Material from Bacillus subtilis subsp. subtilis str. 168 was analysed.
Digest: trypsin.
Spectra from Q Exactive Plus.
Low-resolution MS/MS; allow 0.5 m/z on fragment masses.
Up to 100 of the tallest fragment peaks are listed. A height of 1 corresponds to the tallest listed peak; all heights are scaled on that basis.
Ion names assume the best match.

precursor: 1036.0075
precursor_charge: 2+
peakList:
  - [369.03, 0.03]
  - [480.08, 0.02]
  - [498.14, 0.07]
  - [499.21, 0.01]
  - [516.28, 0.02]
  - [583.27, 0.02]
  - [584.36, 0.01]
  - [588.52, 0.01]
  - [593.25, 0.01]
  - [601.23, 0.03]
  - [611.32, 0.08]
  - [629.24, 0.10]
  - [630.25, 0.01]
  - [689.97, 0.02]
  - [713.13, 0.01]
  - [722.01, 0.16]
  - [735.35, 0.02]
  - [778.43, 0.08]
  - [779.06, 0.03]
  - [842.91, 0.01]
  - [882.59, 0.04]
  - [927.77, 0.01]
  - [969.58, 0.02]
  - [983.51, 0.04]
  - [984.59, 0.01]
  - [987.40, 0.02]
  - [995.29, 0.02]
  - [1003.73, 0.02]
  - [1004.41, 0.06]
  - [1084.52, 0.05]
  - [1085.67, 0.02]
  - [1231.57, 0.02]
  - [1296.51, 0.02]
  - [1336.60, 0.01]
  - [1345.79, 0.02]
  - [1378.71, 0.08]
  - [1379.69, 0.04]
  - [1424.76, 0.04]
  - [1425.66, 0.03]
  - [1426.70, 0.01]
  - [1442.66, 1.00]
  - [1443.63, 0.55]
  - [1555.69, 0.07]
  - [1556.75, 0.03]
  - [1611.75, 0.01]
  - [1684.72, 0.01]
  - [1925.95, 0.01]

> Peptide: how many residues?
Length: 18 residues.

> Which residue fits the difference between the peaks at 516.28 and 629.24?
A gap of 112.96 fits leucine or isoleucine (L/I), residue mass 113.08.

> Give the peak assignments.
369.03 → b4-H2O
498.14 → b5-H2O
499.21 → b5-H2O 13C
516.28 → b5
601.23 → a6
611.32 → b6-H2O
629.24 → b6
630.25 → b6 13C
722.01 → y12^2
735.35 → y6
778.43 → y13^2
882.59 → y7
983.51 → y8
984.59 → y8 13C
987.40 → b9
1084.52 → y9
1085.67 → y9 13C
1336.60 → b12
1424.76 → y12-H2O
1442.66 → y12
1443.63 → y12 13C
1555.69 → y13
1556.75 → y13 13C
1611.75 → b14

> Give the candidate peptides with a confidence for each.
* ESGLEIPNM[Oxidation]TTFM[Oxidation]QSLIK	99%